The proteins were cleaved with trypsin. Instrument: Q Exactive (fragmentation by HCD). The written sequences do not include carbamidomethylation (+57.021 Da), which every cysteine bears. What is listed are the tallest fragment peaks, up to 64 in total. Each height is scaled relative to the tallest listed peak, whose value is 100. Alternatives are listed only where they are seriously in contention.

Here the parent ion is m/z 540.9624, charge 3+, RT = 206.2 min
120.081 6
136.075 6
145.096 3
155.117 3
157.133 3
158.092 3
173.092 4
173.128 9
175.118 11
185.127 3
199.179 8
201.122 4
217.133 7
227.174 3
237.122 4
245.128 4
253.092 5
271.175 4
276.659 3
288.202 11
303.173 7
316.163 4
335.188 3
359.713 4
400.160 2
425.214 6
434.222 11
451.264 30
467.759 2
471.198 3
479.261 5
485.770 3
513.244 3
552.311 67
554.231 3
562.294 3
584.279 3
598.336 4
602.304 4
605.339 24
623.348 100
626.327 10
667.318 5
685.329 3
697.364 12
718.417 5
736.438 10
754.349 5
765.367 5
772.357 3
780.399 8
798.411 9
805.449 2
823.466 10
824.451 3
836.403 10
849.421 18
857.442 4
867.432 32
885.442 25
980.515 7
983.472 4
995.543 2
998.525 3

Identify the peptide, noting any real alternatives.
LLDHFATSIATYLR
Confidence: near certain

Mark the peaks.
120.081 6 immonium F
136.075 6 immonium Y
145.096 3 AT-CO internal
155.117 3 unknown
157.133 3 IA-CO internal
158.092 3 y1-NH3
173.092 4 AT internal
173.128 9 SI-CO internal
175.118 11 y1
185.127 3 IA internal
199.179 8 a2
201.122 4 SI internal
217.133 7 unknown
227.174 3 b2
237.122 4 unknown
245.128 4 unknown
253.092 5 DH internal
271.175 4 y2-NH3
276.659 3 y4 2+
288.202 11 y2
303.173 7 y5-H2O 2+
316.163 4 unknown
335.188 3 unknown
359.713 4 y6-H2O 2+
400.160 2 DHF internal
425.214 6 unknown
434.222 11 b8-H2O 2+
451.264 30 y3
467.759 2 unknown
471.198 3 DHFA internal
479.261 5 b4
485.770 3 unknown
513.244 3 LDHF internal
552.311 67 y4
554.231 3 unknown
562.294 3 unknown
584.279 3 unknown
598.336 4 a5
602.304 4 unknown
605.339 24 y5-H2O
623.348 100 y5
626.327 10 b5
667.318 5 unknown
685.329 3 unknown
697.364 12 b6
718.417 5 y6-H2O
736.438 10 y6
754.349 5 unknown
765.367 5 unknown
772.357 3 unknown
780.399 8 b7-H2O
798.411 9 b7
805.449 2 y7-H2O
823.466 10 y7
824.451 3 unknown
836.403 10 unknown
849.421 18 unknown
857.442 4 a8
867.432 32 b8-H2O
885.442 25 b8
980.515 7 b9-H2O
983.472 4 unknown
995.543 2 y9
998.525 3 b9